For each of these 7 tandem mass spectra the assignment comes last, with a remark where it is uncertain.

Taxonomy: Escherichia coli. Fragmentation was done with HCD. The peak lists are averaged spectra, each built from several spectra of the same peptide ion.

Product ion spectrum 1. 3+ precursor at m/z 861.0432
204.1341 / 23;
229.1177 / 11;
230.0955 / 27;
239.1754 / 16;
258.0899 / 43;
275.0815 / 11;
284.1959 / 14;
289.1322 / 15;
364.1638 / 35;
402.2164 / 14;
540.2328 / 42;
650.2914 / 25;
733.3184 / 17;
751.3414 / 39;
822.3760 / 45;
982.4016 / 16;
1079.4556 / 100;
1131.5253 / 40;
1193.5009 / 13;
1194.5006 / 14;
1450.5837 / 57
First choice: GLLDSEDC(+57.02)KLPC(+57.02)NPC(+57.02)ATTNAC(+57.02)GK, probability 0.90
Monoisotopic mass: 2580.1077 Da
Stretches of unproven order: G1-L3, D4-L10, P11-C12, T18-A20, G22-K23
Annotated peaks: 204.1341 (y2) | 229.1177 (int. LD) | 230.0955 (int. PC(+57.02)-CO) | 258.0899 (int. PC(+57.02)) | 275.0815 (int. C(+57.02)N) | 284.1959 (b3) | 289.1322 (int. C(+57.02)K) | 364.1638 (y3) | 402.2164 (int. C(+57.02)KL) | 540.2328 (y10 2+) | 650.2914 (y6) | 751.3414 (y7) | 822.3760 (y8) | 982.4016 (y9) | 1079.4556 (y10) | 1131.5253 (b10) | 1193.5009 (y11) | 1194.5006 (y11 13C) | 1450.5837 (y13)

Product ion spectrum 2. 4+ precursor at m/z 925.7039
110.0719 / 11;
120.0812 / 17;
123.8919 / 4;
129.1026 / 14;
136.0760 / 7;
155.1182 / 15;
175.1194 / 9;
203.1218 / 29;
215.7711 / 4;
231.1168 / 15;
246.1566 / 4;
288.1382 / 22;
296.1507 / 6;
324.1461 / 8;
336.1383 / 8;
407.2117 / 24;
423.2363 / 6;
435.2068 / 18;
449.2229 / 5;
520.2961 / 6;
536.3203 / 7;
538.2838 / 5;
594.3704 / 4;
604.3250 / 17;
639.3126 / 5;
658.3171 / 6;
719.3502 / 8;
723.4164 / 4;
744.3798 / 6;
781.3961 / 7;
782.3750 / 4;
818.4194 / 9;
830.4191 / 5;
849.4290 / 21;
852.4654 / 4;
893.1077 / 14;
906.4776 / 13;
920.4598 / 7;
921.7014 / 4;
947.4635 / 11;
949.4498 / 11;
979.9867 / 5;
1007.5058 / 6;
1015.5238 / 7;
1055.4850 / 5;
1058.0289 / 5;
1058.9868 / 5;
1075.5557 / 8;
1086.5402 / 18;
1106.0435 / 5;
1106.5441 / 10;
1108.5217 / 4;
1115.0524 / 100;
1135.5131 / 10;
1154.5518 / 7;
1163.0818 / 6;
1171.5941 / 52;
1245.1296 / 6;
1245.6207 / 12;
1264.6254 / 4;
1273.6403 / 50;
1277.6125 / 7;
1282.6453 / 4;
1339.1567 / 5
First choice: HWAAN(+0.98)QGWDLN(+0.98)KDGQIQFVLLKGEPGHPDAEAR, probability 0.60 or another sequence or form, probability 0.40
Annotated peaks: 110.0719 (imm H) | 120.0812 (imm F) | 175.1194 (y1) | 246.1566 (y2) | 296.1507 (a2) | 324.1461 (b2) | 658.3171 (y6) | 949.4498 (y9) | 1135.5131 (y11)

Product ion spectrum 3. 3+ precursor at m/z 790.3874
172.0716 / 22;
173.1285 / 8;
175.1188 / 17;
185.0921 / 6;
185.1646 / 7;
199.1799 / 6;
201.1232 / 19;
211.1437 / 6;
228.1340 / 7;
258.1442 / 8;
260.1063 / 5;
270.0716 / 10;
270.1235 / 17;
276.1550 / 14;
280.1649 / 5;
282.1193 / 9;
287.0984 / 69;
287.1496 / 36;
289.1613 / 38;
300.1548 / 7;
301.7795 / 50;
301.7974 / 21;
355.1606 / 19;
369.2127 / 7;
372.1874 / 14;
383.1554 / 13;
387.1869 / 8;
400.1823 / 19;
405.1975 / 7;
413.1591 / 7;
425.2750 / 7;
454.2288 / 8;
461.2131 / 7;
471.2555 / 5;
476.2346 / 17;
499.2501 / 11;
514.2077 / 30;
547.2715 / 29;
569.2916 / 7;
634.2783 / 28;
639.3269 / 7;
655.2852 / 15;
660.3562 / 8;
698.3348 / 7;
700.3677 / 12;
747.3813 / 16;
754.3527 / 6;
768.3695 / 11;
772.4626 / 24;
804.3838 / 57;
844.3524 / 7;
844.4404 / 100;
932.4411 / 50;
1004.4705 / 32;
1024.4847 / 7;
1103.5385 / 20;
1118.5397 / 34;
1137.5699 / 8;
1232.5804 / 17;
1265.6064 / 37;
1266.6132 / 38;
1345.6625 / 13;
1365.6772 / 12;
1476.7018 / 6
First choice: GNDLVLGSHMLEVC(+57.02)PSIAAEEK, probability 0.99
Monoisotopic mass: 2368.1403 Da
Stretches of unproven order: G1-N2, L6-H9, E21-K22
Annotated peaks: 172.0716 (b2) | 173.1285 (int. SI-CO) | 185.0921 (int. PS) | 201.1232 (int. SI) | 258.1442 (y2-H2O) | 260.1063 (int. VC(+57.02)) | 270.0716 (b3-NH3) | 276.1550 (y2) | 282.1193 (int. GSH) | 287.0984 (b3) | 369.2127 (int. PSIA) | 372.1874 (a4) | 383.1554 (b4-NH3) | 387.1869 (y3-H2O) | 400.1823 (b4) | 405.1975 (y3) | 413.1591 (int. GSHM) | 471.2555 (a5) | 476.2346 (y4) | 499.2501 (b5) | 547.2715 (y5) | 569.2916 (b11 2+) | 660.3562 (y6) | 747.3813 (y7) | 754.3527 (b14-H2O 2+) | 844.4404 (y8) | 1004.4705 (y9) | 1024.4847 (b10) | 1103.5385 (y10) | 1137.5699 (b11) | 1232.5804 (y11) | 1266.6132 (b12) | 1345.6625 (y12) | 1365.6772 (b13) | 1476.7018 (y13)

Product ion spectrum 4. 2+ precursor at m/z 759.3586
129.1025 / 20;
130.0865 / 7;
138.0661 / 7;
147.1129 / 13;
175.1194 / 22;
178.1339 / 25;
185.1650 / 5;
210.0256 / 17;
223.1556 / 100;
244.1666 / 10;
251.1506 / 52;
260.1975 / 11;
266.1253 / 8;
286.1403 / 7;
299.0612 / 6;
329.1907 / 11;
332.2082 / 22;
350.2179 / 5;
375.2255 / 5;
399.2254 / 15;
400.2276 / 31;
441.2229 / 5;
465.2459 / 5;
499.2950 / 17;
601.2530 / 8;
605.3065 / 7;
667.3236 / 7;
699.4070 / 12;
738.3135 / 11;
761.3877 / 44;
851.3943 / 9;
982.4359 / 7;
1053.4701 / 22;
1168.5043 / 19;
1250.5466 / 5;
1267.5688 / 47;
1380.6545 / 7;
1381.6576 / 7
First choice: HIVDAMLHC(+57.02)HER, probability 0.99
Monoisotopic mass: 1516.7027 Da
Stretches of unproven order: H10-E11
Annotated peaks: 175.1194 (y1) | 223.1556 (a2) | 251.1506 (b2) | 286.1403 (int. VDA) | 332.2082 (b3-H2O) | 350.2179 (b3) | 399.2254 (int. IVDA) | 441.2229 (y3) | 465.2459 (b4) | 601.2530 (y4) | 667.3236 (b6) | 738.3135 (y5) | 851.3943 (y6) | 982.4359 (y7) | 1053.4701 (y8) | 1168.5043 (y9) | 1250.5466 (y10-NH3) | 1267.5688 (y10) | 1380.6545 (y11) | 1381.6576 (y11 13C)

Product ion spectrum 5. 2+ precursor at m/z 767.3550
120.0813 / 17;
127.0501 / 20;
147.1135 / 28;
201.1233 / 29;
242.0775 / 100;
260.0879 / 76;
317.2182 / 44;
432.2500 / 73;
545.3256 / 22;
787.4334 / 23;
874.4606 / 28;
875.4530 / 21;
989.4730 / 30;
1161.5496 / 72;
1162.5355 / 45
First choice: GSDLGDDSGNAIN(+0.98)GIK, probability 0.99
Monoisotopic mass: 1532.6954 Da
Stretches of unproven order: G1-D3, G5-D6, G9-A11, G14-I15
Annotated peaks: 127.0501 (b2-H2O) | 147.1135 (y1) | 242.0775 (b3-H2O) | 260.0879 (b3) | 317.2182 (y3) | 432.2500 (y4) | 545.3256 (y5) | 787.4334 (y8) | 874.4606 (y9) | 875.4530 (y9 13C) | 989.4730 (y10) | 1161.5496 (y12) | 1162.5355 (y12 13C)

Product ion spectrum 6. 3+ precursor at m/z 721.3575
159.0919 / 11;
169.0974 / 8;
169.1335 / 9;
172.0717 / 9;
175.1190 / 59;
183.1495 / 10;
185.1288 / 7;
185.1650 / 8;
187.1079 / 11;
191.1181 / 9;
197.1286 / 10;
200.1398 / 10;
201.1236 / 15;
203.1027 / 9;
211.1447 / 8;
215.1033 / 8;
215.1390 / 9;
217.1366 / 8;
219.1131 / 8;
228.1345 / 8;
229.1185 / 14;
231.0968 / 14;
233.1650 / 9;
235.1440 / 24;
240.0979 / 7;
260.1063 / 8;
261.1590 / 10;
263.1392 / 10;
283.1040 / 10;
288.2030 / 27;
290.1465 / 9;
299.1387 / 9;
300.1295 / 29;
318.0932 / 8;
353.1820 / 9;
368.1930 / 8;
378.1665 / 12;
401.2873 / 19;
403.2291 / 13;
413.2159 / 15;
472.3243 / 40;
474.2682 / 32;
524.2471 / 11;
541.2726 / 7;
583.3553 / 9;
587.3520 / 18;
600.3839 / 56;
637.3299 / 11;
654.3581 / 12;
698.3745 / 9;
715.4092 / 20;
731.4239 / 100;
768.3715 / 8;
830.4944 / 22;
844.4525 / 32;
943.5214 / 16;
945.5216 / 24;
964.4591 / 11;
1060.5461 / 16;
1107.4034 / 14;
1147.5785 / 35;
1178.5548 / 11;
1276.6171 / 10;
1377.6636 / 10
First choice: GNQLQLMTESDDVMQALIR, probability 0.99
Monoisotopic mass: 2161.0507 Da
Stretches of unproven order: G1-N2
Annotated peaks: 172.0717 (b2) | 175.1190 (y1) | 185.1288 (int. AL) | 187.1079 (int. DV-CO) | 203.1027 (int. TE-CO) | 215.1033 (int. DV) | 231.0968 (int. TE) | 260.1063 (int. MQ) | 283.1040 (b3-NH3) | 288.2030 (y2) | 300.1295 (b3) | 318.0932 (int. SDD) | 401.2873 (y3) | 413.2159 (b4) | 472.3243 (y4) | 524.2471 (b5-NH3) | 541.2726 (b5) | 583.3553 (y5-NH3) | 600.3839 (y5) | 637.3299 (b6-NH3) | 654.3581 (b6) | 731.4239 (y6) | 768.3715 (b7-NH3) | 830.4944 (y7) | 945.5216 (y8) | 1060.5461 (y9) | 1147.5785 (y10) | 1276.6171 (y11) | 1377.6636 (y12)

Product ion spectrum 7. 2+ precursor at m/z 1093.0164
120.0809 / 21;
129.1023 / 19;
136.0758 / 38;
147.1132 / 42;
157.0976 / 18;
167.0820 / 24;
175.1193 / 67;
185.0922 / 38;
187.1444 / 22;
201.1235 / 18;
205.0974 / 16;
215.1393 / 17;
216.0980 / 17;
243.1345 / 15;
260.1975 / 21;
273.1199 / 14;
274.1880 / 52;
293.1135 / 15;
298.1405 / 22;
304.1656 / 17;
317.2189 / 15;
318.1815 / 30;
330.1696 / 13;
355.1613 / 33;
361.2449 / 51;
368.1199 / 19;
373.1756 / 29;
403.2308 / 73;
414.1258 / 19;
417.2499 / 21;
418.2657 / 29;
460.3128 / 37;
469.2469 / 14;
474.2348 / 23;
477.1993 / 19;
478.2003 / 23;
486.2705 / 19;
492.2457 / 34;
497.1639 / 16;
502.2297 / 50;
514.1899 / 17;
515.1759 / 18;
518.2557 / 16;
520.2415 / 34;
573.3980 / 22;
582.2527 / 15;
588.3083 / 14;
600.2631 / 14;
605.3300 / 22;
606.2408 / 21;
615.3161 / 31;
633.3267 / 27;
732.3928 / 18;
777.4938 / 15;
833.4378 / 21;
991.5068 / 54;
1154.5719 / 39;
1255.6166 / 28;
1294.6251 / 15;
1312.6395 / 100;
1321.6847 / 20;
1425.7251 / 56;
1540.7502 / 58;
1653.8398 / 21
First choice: GN(+0.98)SGNTLDLGTYGTTTLDEVR, probability 0.85 or GNSGN(+0.98)TLDLGTYGTTTLDEVR, probability 0.15
Positional isomers that this scan does not fully resolve.
Monoisotopic mass: 2184.0182 Da
Stretches of unproven order: G1-T6, G13-T14, T16-L17
Annotated peaks, assuming the first: 136.0758 (imm Y) | 175.1193 (y1) | 273.1199 (int. GNT) | 274.1880 (y2) | 330.1696 (int. TLD) | 403.2308 (y3) | 414.1258 (b5-NH3) | 514.1899 (b6-H2O) | 515.1759 (b6-NH3) | 518.2557 (y4) | 732.3928 (y6) | 833.4378 (y7) | 991.5068 (y9) | 1154.5719 (y10) | 1255.6166 (y11) | 1294.6251 (y12-H2O) | 1312.6395 (y12) | 1425.7251 (y13) | 1540.7502 (y14) | 1653.8398 (y15)